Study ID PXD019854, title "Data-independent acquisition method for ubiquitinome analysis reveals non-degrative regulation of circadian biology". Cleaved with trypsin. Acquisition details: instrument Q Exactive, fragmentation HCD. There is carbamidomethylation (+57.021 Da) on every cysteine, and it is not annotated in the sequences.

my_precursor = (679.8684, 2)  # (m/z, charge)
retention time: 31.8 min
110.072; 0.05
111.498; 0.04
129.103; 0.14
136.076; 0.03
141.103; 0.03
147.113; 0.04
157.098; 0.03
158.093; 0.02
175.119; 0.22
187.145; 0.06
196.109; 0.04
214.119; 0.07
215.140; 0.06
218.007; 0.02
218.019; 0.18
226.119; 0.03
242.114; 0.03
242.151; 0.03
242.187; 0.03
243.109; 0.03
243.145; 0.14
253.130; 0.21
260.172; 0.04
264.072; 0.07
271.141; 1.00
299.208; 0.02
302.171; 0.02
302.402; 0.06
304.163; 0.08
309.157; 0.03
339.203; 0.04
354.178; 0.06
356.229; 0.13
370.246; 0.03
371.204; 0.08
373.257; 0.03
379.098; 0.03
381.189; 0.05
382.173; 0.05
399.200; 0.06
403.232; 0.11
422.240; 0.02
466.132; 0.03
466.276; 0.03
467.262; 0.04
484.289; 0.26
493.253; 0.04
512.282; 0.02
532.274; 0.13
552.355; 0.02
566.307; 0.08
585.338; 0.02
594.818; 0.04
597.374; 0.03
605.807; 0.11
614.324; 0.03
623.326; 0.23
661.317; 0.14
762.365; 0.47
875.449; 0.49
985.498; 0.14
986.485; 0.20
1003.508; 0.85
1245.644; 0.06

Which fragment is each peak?
175.119 [y1 +R], 304.163 [y2 +E], 403.232 [y3 +V], 532.274 [y4 +E], 661.317 [y5 +E], 762.365 [y6 +T], 875.449 [y7 +I], 1003.508 [y8 +Q], 1245.644 [y9 +K(gg)], 623.326 [y9++], 356.229 [b2 +IK(gg)], 484.289 [b3 +Q], 597.374 [b4 +I], 158.093 [y1-NH3], 985.498 [y8-H2O], 986.485 [y8-NH3], 493.253 [y8-H2O++], 614.324 [y9-H2O++], 339.203 [b2-NH3], 466.276 [b3-H2O], 467.262 [b3-NH3], 187.145 [int. IT-CO], 215.140 [int. IT], 242.151 [int. QI], 371.204 [int. K(gg)Q], 585.338 [int. K(gg)QIT]

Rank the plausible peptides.
1. IK(gg)QITEEVER, 0.99